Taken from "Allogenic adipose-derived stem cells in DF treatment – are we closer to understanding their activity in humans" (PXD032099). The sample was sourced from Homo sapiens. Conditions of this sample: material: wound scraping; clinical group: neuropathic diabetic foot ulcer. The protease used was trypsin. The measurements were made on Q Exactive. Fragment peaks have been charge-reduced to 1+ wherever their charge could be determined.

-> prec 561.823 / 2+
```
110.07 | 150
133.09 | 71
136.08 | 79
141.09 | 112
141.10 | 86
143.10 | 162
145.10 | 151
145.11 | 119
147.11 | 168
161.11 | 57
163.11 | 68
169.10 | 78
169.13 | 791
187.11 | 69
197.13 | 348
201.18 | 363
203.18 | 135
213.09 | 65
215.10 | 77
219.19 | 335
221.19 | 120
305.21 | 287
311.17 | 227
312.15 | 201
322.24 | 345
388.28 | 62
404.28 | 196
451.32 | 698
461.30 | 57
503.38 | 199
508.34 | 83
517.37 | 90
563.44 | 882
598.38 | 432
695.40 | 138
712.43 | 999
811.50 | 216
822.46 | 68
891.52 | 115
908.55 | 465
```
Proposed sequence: VDPVNFK[+304.2054] [secure, 98%]
PTMs: an iTRAQ 8-plex tag on K7 | Elemental formula: C45[13C]7H83N12[15N]O14 | Bonds covered: 5 of 6 | Observed mass: 1121.631 Da | Order not fixed by the main ion series: V1-D2
Peak annotations:
187.11: a(2)
215.10: b(2)
305.21: tag ion
311.17: int(PVN)
312.15: b(3)
451.32: y(1)
598.38: y(2)
695.40: y(3)-NH3
712.43: y(3)
811.50: y(4)
891.52: y(5)-NH3
908.55: y(5)